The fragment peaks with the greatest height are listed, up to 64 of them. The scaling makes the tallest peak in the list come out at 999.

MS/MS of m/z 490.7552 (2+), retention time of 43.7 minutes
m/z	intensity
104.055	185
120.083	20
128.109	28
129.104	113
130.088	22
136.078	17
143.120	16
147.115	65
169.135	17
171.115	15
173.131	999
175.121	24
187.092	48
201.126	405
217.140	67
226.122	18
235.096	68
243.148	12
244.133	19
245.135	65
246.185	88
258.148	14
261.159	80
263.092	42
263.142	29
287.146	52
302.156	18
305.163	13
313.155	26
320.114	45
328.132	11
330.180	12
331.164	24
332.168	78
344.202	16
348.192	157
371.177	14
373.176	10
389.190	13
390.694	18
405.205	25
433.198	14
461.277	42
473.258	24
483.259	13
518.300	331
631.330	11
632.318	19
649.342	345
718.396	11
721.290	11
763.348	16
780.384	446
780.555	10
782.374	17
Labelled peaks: y1+ +K = 147.115, y2+ +N = 261.159, y3+ +S = 348.192, y4+ +L = 461.277, y5+ +G = 518.300, y6+ +M = 649.342, y7+ +M = 780.384, y7++ = 390.694, b2+ +SL = 201.126, b3+ +M = 332.168, y1-H2O+ = 129.104, y1-NH3+ = 130.088, y2-H2O+ = 243.148, y2-NH3+ = 244.133, y3-H2O+ = 330.180, y3-NH3+ = 331.164, y6-H2O+ = 631.330, y6-NH3+ = 632.318, a2+ = 173.131, int GL-CO = 143.120, int GL = 171.115, int LM-CO = 217.140, int MM-CO = 235.096, int LM = 245.135, int GLS = 258.148, int MM = 263.092, int MGL = 302.156, int MMG = 320.114, int MGLS = 389.190, int LMMG = 433.198, imm M = 104.055
Peptide call: SLMMGLSNK
Confidence: almost certain
Alternative assignments: nothing close
Mods: none; Precursor mass error: +13.0 ppm; Bond coverage: 7 of 8; Precursor neutral mass: 979.496 Da; Order not fixed by the main ion series: S1-L2

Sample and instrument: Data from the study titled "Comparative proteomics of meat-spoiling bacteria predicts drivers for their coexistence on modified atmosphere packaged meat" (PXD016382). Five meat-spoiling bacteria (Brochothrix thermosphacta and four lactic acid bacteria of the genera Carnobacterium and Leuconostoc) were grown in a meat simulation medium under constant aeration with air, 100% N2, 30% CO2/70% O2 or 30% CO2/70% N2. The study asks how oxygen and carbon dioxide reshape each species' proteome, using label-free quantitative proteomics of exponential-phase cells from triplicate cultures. Experimental condition: material: bacterial cells; medium: meat simulation medium; time: exponential growth phase. Digestion was done with trypsin. Tandem mass spectra were obtained on Q Exactive HF-X by means of HCD fragmentation.